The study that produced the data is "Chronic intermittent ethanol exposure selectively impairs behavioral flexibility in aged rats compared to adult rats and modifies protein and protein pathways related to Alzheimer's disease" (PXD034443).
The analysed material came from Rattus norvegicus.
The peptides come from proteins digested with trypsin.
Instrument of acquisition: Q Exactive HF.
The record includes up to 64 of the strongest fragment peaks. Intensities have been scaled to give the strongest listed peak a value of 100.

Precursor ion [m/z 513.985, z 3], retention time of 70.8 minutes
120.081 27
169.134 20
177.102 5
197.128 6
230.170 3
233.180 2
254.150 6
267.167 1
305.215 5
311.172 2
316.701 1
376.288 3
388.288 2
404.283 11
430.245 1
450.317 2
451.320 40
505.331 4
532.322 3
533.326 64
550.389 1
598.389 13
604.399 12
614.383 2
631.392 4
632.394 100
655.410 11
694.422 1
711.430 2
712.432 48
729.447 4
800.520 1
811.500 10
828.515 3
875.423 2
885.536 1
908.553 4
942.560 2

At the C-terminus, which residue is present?
K, lysine.

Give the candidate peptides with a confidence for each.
{"[TMTpro]-VEVPVGGFK[TMTpro]": "99%"}

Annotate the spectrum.
immonium F 120.081, internal VP-CO 169.134, internal VP 197.128, internal PVG 254.150, intact tag 305.215, internal PVGG 311.172, a1 376.288, b1 404.283, y1 451.320, a2 505.331, b2 533.326, y2 598.389, a3 604.399, b3-H2O 614.383, b3 632.394, y3 655.410, y4-H2O 694.422, b4-H2O 711.430, y4 712.432, b4 729.447, a5 800.520, y5 811.500, b5 828.515, b6 885.536, y6 908.553, b7 942.560

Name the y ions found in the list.
y1, y2, y3, y4, y5 and y6.

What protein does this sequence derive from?
Plectin (Plec, P30427), residues 3379 to 3387; the same sequence is also encoded elsewhere (other genes: 1).

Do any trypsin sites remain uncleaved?
No.

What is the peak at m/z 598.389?
The identity of the m/z 598.389 peak is y2: the last 2 residues (FK), charge 1+.